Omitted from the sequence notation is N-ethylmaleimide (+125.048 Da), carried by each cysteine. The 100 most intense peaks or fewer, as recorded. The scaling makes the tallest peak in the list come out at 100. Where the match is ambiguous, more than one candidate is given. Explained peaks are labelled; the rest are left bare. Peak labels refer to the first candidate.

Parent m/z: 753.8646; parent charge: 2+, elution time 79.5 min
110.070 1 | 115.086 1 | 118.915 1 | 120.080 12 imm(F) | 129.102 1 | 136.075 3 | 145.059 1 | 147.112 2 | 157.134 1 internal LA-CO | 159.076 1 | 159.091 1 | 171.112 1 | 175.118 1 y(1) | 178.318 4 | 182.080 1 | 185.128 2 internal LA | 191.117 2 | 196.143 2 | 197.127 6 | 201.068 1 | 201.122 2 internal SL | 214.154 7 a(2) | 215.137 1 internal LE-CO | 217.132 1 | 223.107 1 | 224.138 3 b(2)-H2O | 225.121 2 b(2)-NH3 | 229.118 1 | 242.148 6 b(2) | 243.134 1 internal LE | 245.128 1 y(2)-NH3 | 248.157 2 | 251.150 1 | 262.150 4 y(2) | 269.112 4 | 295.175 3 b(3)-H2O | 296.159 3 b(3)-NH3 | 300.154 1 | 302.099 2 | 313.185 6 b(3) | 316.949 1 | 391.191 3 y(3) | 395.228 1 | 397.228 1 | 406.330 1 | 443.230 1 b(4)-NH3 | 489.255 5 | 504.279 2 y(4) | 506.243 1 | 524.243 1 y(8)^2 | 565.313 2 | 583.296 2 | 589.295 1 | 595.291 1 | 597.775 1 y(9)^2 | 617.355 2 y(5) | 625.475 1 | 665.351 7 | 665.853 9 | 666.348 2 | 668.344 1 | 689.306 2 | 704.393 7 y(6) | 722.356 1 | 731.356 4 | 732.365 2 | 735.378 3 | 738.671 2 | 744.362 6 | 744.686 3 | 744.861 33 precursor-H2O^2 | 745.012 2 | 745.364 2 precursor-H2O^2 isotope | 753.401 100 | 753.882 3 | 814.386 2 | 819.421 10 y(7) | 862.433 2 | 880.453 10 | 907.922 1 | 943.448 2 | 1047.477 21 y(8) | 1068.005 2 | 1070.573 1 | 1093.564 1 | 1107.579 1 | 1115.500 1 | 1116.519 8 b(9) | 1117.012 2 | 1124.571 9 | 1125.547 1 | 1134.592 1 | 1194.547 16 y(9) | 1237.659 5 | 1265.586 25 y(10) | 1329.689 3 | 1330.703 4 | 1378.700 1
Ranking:
  QLAFCDSLLESR (fair)
  QLAFCDSLIESR (speculative)
I/L variants: identical fragment masses.
Observed mass: 1505.715 Da

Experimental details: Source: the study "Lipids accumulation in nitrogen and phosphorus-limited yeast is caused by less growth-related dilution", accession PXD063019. Species in the dataset: Yarrowia lipolytica and Rhodotorula toruloides. Sample details: strain: IFO0880; material: cells; method: label-free data-dependent acquisition, Orbitrap Fusion Lumos. The digest was prepared with trypsin. Fragmentation was done with HCD.